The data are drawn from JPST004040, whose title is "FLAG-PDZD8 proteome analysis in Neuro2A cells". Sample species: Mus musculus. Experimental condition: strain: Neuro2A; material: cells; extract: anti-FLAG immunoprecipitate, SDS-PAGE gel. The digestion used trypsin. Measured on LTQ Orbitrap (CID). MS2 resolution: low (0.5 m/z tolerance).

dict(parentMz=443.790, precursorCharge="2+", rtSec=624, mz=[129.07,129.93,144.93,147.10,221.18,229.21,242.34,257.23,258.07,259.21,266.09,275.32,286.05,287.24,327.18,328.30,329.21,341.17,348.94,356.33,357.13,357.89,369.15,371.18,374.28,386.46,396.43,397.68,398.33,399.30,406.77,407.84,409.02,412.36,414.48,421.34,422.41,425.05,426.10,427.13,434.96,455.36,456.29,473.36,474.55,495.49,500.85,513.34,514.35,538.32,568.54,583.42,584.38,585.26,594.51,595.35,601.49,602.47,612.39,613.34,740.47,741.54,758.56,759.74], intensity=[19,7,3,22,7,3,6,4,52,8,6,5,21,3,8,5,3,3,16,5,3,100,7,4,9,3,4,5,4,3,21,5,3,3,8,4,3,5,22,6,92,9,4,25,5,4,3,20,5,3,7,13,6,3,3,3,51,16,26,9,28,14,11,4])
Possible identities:
  [Carbamidomethyl]-DLKVVKK, very likely
PTMs: carbamidomethylation on the N-terminus
Formula: C40H75N11O11
Monoisotopic mass: 885.5648 Da
Protein match: Coronin-1C (Coro1c, Q9WUM4)
Location: 401-407
Species: Mus musculus
Peaks accounted for: 357.89 is y6 2+ | 434.96 is precursor-H2O 2+ | 258.07 is a2 | 601.49 is y5 | 740.47 is b6 | 612.39 is b5 | 473.36 is y4 | 147.10 is y1 | 286.05 is b2 | 513.34 is b4 | 129.07 is y1-H2O | 602.47 is y5 13C | 741.54 is b6 13C | 583.42 is y5-H2O | 455.36 is y4-H2O | 374.28 is y3 | 613.34 is b5 13C | 356.33 is y3-H2O | 275.32 is y2 | 514.35 is b4 13C | 474.55 is y4 13C